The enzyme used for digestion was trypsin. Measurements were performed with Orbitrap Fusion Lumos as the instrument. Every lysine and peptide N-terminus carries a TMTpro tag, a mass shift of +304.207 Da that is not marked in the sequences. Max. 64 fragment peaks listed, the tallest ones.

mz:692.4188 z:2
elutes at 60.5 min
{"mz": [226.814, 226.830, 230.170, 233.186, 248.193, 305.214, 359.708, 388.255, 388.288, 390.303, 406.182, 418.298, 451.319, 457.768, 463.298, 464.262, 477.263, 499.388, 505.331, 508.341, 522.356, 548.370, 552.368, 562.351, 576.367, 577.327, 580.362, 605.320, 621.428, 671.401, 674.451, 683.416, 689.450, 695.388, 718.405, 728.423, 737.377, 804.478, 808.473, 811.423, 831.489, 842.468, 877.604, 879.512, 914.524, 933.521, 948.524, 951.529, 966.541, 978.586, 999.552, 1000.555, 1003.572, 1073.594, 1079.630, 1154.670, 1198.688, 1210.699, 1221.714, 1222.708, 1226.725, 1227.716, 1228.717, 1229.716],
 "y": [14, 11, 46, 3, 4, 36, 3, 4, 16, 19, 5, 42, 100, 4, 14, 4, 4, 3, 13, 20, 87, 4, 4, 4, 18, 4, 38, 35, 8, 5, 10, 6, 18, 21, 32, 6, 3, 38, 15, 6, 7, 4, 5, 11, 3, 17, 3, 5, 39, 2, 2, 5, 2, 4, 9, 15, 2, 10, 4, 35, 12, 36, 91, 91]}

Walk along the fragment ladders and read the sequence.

The precursor ion at m/z 692.4188 carries charge 2+, so its neutral mass is 1382.823 Da.

y series, read from the C-terminus, beginning at water plus a proton (19.018):
y1 451.319: +432.301 = K(+304.21)
y2 580.362: +129.043 = E
y3 695.388: +115.026 = D
y4 808.473: +113.085 = L/I
y5 879.512: +71.039 = A
y6 966.541: +87.029 = S
Last y ion to MH+: 417.29 = L/I with the terminal +304.21

We read the b series from the N-terminus, starting from a proton (1.007):
b1 418.298: +417.291 = L/I with the terminal +304.21
b2 505.331: +87.033 = S
b3 576.367: +71.036 = A
b4 689.450: +113.083 = L/I
b5 804.478: +115.028 = D
b6 933.521: +129.043 = E
MH+ - H2O - last b ion: 432.30 = K(+304.21)

Peptide match ISALDEK; calc. mass 1382.827 Da. The ladders do not distinguish L from I.

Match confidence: secure
Assigned peaks:
m/z 451.319: y1+
m/z 418.298: b1+
m/z 966.541: y6+
m/z 580.362: y2+
m/z 804.478: b5+
m/z 305.214: whole tag
m/z 695.388: y3+
m/z 390.303: a1+
m/z 576.367: b3+
m/z 689.450: b4+
m/z 933.521: b6+
m/z 808.473: y4+
m/z 505.331: b2+
m/z 879.512: y5+
m/z 683.416: p-H2O++
m/z 562.351: y2-H2O+
m/z 548.370: a3+
m/z 948.524: y6-H2O+
Likely also present: GDGAILTATQNGYGK (3+), giving b2+ 477.263, y2+ 508.341, b4+ 605.320, y3+ 671.401, b5+ 718.405, y4+ 728.423, b6+ 831.489, y5+ 842.468, b8+ 1003.572